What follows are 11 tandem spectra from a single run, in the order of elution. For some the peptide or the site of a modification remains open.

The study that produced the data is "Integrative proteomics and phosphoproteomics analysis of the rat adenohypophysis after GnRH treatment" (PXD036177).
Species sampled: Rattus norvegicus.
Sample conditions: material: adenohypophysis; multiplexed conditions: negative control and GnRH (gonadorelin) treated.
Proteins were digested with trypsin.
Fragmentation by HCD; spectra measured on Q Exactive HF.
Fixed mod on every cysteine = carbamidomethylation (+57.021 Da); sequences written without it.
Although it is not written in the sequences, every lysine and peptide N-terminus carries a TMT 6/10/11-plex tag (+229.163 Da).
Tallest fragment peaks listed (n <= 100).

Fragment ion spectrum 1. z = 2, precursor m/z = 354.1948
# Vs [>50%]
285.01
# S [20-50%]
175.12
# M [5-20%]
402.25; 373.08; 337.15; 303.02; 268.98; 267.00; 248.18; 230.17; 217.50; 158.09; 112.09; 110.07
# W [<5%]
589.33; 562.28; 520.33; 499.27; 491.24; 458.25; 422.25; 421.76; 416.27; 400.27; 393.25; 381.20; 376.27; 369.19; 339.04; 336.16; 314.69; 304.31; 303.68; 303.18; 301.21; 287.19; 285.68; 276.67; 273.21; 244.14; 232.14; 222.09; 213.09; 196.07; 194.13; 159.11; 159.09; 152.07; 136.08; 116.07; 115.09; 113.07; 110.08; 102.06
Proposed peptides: no reliable match
Observed mass: 706.375 Da

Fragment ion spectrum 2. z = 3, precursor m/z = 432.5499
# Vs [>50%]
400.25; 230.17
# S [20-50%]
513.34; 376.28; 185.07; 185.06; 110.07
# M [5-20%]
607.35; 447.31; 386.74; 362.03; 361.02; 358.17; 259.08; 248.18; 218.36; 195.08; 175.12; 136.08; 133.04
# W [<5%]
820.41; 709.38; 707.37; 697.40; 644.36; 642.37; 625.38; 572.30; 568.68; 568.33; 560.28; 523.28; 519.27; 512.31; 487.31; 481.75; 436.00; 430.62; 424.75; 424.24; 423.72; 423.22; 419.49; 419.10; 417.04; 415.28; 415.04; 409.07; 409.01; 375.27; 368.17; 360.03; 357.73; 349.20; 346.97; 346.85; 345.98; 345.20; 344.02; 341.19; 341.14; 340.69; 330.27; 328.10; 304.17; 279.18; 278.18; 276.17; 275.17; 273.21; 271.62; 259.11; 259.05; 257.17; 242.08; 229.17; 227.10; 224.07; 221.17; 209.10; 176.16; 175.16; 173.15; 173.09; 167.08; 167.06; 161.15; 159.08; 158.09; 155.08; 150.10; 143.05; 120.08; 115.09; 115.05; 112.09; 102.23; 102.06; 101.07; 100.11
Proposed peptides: none found
Observed mass: 1294.628 Da

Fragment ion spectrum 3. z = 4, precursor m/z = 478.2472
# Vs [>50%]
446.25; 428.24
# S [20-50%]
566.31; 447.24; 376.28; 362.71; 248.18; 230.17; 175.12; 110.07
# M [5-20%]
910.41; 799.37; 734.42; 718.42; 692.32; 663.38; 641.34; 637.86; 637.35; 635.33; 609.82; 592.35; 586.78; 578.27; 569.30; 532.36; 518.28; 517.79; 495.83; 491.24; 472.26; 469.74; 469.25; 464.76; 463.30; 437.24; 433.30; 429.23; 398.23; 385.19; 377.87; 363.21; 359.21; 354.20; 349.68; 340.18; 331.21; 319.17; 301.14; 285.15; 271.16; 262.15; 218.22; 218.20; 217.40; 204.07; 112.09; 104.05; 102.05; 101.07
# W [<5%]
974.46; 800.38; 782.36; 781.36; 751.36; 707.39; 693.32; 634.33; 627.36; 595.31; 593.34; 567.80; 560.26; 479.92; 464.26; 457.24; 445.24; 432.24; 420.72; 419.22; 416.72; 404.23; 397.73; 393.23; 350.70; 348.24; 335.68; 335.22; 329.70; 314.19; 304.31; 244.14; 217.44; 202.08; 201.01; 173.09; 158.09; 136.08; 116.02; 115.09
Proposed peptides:
1) TCSNSPCRPSTGK	very likely
Mass error: +2.4 ppm | Intensity explained: 19% | Cleavages seen: 9 of 12 | Observed mass: 1908.960 Da
Peaks accounted for: [(376.28, "y1"), (433.30, "y2"), (718.42, "y5"), (517.79, "y7 2+"), (566.31, "y8 2+"), (377.87, "y8 3+"), (609.82, "y9 2+"), (331.21, "b1"), (491.24, "b2"), (578.27, "b3"), (692.32, "b4"), (781.36, "y12-H2O 2+"), (560.26, "b3-H2O"), (112.09, "R-NH3 immonium"), (230.17, "whole tag")]

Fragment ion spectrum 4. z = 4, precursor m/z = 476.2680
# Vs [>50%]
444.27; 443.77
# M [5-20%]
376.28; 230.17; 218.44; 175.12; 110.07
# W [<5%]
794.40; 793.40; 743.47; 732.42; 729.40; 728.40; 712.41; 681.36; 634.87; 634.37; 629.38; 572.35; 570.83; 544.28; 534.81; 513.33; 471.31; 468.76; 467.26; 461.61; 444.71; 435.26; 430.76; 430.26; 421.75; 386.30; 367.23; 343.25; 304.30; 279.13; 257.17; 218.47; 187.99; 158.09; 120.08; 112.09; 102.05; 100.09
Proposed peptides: unassigned
Observed mass: 1901.043 Da

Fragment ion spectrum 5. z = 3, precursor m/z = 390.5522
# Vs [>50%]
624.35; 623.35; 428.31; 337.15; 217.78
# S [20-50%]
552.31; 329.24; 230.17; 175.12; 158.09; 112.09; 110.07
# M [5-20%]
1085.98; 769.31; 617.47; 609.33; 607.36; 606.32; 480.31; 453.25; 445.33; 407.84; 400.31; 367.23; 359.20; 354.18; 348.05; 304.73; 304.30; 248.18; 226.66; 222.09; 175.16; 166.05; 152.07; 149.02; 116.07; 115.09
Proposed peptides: no peptide assigned
Observed mass: 1168.635 Da

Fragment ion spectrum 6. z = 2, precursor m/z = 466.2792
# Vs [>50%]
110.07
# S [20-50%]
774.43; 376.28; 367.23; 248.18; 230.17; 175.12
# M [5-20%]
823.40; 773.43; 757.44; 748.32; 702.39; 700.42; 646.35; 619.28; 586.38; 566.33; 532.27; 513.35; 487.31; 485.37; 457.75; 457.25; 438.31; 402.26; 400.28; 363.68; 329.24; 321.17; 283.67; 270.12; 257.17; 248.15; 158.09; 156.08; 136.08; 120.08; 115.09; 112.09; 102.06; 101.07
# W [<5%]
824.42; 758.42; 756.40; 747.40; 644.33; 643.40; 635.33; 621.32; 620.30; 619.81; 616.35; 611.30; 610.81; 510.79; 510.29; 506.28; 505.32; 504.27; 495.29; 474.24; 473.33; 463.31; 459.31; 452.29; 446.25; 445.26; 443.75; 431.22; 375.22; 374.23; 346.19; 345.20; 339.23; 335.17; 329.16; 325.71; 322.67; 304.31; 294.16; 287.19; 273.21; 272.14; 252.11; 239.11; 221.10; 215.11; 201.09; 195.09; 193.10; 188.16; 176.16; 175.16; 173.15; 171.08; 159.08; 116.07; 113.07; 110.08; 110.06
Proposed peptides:
1) GSLVGGGR	very likely
Mass error: -1.2 ppm | Intensity explained: 22% | Cleavages seen: 7 of 7 | Observed mass: 930.544 Da
Peaks accounted for: [(175.12, "y1"), (346.19, "y4"), (287.19, "b1"), (374.23, "b2"), (487.31, "b3"), (586.38, "b4"), (643.40, "b5"), (700.42, "b6"), (757.44, "b7"), (158.09, "y1-NH3"), (215.11, "y2-NH3"), (272.14, "y3-NH3"), (329.16, "y4-NH3"), (459.31, "a3"), (112.09, "R-NH3 immonium"), (230.17, "whole tag")]

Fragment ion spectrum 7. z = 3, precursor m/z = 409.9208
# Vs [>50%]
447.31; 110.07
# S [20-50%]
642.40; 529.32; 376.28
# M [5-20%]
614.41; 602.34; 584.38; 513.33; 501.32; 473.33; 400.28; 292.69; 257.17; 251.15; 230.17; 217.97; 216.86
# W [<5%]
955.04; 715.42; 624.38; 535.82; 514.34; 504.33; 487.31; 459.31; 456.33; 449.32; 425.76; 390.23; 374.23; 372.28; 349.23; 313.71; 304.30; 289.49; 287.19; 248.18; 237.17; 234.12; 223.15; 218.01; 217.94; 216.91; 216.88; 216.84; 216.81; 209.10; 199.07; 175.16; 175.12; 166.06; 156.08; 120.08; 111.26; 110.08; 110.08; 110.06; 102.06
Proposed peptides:
1) GSLDLHK	likely
Observed mass: 1226.741 Da
Peaks accounted for: [(376.28, "y1"), (513.33, "y2"), (257.17, "y2 2+"), (313.71, "y3 2+"), (287.19, "b1"), (374.23, "b2"), (487.31, "b3"), (602.34, "b4"), (715.42, "b5"), (459.31, "a3"), (110.07, "H immonium"), (230.17, "whole tag")]

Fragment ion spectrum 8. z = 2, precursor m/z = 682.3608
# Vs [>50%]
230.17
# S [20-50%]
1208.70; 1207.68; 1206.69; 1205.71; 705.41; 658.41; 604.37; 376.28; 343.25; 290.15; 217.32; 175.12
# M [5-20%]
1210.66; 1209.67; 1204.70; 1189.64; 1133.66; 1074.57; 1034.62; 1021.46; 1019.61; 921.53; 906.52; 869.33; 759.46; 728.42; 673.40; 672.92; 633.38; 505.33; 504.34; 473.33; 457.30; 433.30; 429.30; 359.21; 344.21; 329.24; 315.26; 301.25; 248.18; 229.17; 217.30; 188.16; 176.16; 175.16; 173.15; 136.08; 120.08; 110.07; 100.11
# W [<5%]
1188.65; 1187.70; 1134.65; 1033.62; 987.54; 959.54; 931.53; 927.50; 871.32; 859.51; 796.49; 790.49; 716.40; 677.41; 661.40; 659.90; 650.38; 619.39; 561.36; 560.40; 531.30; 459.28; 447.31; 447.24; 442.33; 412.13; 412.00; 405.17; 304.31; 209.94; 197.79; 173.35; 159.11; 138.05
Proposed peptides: unidentified
Observed mass: 1362.707 Da
Several fragments fit a peptide of similar m/z: NLFTPQGK [z=2] - y1 376.28, y2 433.30, b2 457.30, y3 561.36, b3 604.37, y4 658.41, b4 705.41, y5 759.46, y6 906.52, b7 987.54, y7 1019.61

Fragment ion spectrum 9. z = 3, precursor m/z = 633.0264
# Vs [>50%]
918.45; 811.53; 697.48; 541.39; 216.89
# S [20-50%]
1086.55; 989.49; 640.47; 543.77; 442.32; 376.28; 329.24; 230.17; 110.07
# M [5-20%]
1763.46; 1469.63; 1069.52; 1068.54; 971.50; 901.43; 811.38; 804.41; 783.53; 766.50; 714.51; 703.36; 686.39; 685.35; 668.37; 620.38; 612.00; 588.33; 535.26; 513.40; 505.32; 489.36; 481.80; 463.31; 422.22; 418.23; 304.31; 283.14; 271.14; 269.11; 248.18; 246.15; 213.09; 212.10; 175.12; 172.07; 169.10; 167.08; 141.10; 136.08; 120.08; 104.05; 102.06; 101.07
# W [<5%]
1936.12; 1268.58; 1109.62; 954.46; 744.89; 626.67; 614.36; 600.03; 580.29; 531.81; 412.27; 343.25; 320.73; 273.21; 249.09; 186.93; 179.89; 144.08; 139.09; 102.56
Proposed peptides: not identified
Observed mass: 1896.057 Da

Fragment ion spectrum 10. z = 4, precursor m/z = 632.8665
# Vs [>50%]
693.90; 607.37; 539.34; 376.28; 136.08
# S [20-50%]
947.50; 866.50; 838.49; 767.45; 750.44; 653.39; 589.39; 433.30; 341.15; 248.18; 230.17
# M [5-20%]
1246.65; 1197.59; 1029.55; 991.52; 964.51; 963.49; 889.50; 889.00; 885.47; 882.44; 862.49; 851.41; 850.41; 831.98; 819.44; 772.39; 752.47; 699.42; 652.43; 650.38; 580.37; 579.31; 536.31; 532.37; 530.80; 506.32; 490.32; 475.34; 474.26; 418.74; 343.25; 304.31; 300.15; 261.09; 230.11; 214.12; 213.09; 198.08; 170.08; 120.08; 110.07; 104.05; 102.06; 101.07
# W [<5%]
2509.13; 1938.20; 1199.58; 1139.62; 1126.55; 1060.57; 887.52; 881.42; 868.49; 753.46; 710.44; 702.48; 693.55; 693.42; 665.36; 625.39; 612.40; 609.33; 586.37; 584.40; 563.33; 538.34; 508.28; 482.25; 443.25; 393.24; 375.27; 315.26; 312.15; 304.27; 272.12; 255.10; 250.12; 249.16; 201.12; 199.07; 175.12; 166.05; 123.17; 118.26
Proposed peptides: no confident match
Observed mass: 2527.437 Da
Several fragments fit a peptide of similar m/z: YITPDQLADLYK [z=3] - y1 376.28, b2 506.32, y2 539.34, b3 607.37, y3 652.43, y4 767.45, b5 819.44, y5 838.49, b6 947.50, b9 1246.65

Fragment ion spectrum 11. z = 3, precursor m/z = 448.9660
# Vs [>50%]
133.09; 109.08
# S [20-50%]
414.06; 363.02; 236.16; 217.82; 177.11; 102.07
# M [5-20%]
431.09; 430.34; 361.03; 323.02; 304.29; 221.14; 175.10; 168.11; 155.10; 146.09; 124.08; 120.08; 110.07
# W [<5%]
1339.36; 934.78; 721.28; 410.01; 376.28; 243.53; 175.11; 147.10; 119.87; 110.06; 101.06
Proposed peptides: unknown
Observed mass: 1343.876 Da